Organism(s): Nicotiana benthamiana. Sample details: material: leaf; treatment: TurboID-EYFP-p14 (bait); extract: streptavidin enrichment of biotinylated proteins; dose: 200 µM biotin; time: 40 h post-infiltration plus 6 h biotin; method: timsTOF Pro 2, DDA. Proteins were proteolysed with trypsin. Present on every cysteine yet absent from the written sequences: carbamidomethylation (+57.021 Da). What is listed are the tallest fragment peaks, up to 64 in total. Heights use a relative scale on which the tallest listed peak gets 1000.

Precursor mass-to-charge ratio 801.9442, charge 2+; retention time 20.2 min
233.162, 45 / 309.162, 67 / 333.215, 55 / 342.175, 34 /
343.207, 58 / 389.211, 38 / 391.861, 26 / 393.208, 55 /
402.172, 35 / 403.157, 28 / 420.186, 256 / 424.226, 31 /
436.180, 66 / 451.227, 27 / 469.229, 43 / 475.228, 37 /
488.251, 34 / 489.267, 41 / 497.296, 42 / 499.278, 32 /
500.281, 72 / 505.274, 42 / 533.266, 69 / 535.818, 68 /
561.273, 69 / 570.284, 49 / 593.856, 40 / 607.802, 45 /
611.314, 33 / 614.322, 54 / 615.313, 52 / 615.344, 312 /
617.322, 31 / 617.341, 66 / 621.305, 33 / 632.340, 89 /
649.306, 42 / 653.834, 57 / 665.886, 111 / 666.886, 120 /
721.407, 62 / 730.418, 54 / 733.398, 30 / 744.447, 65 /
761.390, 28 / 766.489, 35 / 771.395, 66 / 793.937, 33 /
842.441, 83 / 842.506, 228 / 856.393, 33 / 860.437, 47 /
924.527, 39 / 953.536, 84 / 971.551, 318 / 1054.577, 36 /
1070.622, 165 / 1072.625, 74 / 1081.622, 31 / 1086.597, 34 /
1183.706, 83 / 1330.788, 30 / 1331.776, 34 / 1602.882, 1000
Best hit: SGQFIVEVKPQGVSK, probability 0.99
Chemical formula: C72H119N19O22; Precursor mass error: -2.4 ppm; Matched intensity: 66%; Backbone bonds with an ion: 8 of 14; Residues the ladder does not order: S1-Q3, P10-G12, V13-K15
Peaks accounted for:
y3: 333.22
b4-H2O: 402.17
b4-NH3: 403.16
b4: 420.19
int. FIVE: 489.27
y5-H2O: 500.28
a5: 505.27
b5: 533.27
y10++: 535.82
b6-H2O: 614.32
b6-NH3: 615.31
y6: 615.34
b6: 632.34
y12++: 665.89
y13-NH3++: 721.41
b7: 761.39
b8-H2O: 842.44
y8: 842.51
b8: 860.44
y9-H2O: 953.54
y9: 971.55
y10: 1070.62
y11: 1183.71
y12: 1330.79
p: 1602.88